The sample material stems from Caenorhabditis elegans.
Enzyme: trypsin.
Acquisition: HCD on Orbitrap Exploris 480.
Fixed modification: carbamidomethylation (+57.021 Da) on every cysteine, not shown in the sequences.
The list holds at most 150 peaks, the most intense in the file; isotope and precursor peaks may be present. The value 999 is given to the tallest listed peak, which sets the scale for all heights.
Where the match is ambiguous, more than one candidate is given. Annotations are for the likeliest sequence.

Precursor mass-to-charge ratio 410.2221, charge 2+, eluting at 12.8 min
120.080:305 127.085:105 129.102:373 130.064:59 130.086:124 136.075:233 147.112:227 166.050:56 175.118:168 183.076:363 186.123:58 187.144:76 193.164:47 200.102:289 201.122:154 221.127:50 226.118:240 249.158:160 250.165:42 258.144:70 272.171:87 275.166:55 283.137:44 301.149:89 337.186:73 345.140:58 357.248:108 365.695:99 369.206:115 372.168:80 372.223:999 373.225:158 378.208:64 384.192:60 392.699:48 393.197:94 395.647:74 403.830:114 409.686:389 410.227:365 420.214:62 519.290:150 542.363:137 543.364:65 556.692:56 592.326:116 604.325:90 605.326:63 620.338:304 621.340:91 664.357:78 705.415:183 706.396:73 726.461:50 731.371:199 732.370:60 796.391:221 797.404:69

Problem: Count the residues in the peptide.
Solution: A total of 7 residues.

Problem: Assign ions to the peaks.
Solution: [(120.080, "immonium F"), (129.102, "y1-H2O"), (130.086, "y1-NH3"), (147.112, "y1"), (183.076, "b2-NH3"), (200.102, "b2"), (226.118, "int(PQ)"), (258.144, "y2-NH3"), (275.166, "y2"), (283.137, "b3-H2O"), (301.149, "b3"), (365.695, "y6-H2O++"), (372.223, "y3"), (373.225, "y3 isotope"), (519.290, "y4"), (620.338, "y5"), (621.340, "y5 isotope"), (731.371, "y6-NH3"), (732.370, "y6-NH3 isotope")]

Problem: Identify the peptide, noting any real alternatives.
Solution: AQTFPQK, probability 98%

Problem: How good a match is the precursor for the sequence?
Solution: From the calculated m/z, 410.2216, an error of +1.2 ppm follows.

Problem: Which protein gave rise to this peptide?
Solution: A-to-I RNA editing regulator adr-1 (adr-1, Q9U3D6), residues 88 to 94.

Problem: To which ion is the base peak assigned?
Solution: The peak at m/z 372.223 is assigned to y3, which represents the last 3 residues (PQK), charge 1+.

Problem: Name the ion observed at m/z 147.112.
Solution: The signal at m/z 147.112 is annotated y1: the last residue (K), charge 1+.